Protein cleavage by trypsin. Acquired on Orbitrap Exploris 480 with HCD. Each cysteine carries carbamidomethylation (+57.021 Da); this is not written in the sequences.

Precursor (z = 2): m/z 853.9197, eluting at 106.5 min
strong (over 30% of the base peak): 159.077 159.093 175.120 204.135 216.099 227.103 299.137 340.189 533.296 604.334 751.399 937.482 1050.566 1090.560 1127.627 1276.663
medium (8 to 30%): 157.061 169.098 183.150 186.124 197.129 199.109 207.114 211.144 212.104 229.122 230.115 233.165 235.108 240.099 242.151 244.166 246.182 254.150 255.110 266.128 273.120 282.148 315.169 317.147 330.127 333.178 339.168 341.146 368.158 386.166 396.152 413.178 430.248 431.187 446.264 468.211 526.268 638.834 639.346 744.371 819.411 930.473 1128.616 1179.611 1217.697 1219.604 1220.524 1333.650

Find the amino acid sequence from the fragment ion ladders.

The precursor at m/z 853.9197 with charge 2+ has a neutral mass of 1705.825 Da.

y-ion ladder, read starting at the C-terminus, from H2O plus a proton (19.018):
y2 204.135: +185.117 = a mass that would fit G + K
y3 333.178: +129.043 = E
y4 446.264: +113.086 = L/I
y5 533.296: +87.032 = S
y6 604.334: +71.038 = A
y7 751.399: +147.065 = F
y8 937.482: +186.083 = W
y9 1050.566: +113.084 = L/I
y10 1179.611: +129.045 = E
y11 1276.663: +97.052 = P
Beyond the last y ion, up to the whole peptide (MH+): 430.17 = a gap, left open

b series, N-terminal end first, starting from the mass of a proton (1.007):
b2 159.077: +158.070 = a mass that would fit A + S, or G + T
b3 216.099: +57.022 = G
b4 317.147: +101.048 = T
b5 431.187: +114.040 = N

From these steps alone: {158.070}GTNPELWFASLE{185.117}. I and L are not distinguished.

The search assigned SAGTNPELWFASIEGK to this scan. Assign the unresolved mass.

SA accounts for the 158.070 gap (calc. 158.069).
GK accounts for the 185.117 gap (calc. 185.116).
Its calculated mass is 1705.831 Da, and the precursor gives 1705.825.

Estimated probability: 90%
What each peak is:
204.135  y(2)
333.178  y(3)
446.264  y(4)
533.296  y(5)
604.334  y(6)
751.399  y(7)
937.482  y(8)
1050.566  y(9)
1179.611  y(10)
1276.663  y(11)
638.834  y(11)(2+)
159.077  b(2)
216.099  b(3)
317.147  b(4)
431.187  b(5)
186.124  y(2)-18
315.169  y(3)-18
299.137  b(4)-18
413.178  b(5)-18
199.109  PE-28 internal
212.104  NP internal
227.103  PE internal
230.115  AGT internal
255.110  GTN-18 internal
273.120  GTN internal
340.189  PEL internal
341.146  NPE internal
526.268  PELW internal
744.371  PELWFA internal
159.093  W immonium